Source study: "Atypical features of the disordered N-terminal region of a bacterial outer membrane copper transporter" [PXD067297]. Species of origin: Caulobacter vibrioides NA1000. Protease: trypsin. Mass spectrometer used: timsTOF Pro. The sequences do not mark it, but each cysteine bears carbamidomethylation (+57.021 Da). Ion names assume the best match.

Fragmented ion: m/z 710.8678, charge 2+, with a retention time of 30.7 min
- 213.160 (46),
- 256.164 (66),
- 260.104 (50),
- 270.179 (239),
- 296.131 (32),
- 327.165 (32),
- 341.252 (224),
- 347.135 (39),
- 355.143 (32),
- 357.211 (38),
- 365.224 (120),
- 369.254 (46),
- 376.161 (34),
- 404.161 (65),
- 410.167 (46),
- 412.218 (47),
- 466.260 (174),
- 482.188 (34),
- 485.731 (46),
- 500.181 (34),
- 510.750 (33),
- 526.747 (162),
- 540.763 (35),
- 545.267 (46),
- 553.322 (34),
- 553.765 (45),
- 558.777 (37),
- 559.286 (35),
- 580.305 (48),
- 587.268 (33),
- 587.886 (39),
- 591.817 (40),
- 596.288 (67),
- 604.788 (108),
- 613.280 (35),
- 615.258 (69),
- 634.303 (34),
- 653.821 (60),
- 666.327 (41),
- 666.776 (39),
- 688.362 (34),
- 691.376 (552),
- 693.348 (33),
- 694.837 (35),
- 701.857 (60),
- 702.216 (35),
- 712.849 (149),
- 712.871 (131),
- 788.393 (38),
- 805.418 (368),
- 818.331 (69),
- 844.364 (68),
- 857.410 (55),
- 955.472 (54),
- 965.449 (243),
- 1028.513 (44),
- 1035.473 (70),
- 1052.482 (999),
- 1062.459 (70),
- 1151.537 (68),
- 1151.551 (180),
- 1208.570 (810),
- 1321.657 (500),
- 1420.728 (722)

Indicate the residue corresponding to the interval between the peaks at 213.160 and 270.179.
The gap amounts to 57.019; the matching residue is glycine (G) at residue mass 57.021.

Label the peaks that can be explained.
466.260 (y4); 691.376 (y6); 805.418 (y7); 965.449 (y8); 1052.482 (y9); 526.747 (y9 2+); 1151.551 (y10); 1208.570 (y11); 604.788 (y11 2+); 1321.657 (y12); 213.160 (b2); 270.179 (b3); 369.254 (b4); 955.472 (b9); 788.393 (y7-NH3); 341.252 (a4); 701.857 (prec-H2O 2+); 1420.728 (prec); 327.165 (internal-PQT); 357.211 (internal-LGVS); 404.161 (internal-GVSC)

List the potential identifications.
- VLGVSCNPQTFAK | 99%

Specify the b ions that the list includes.
b2, b3, b4 and b9.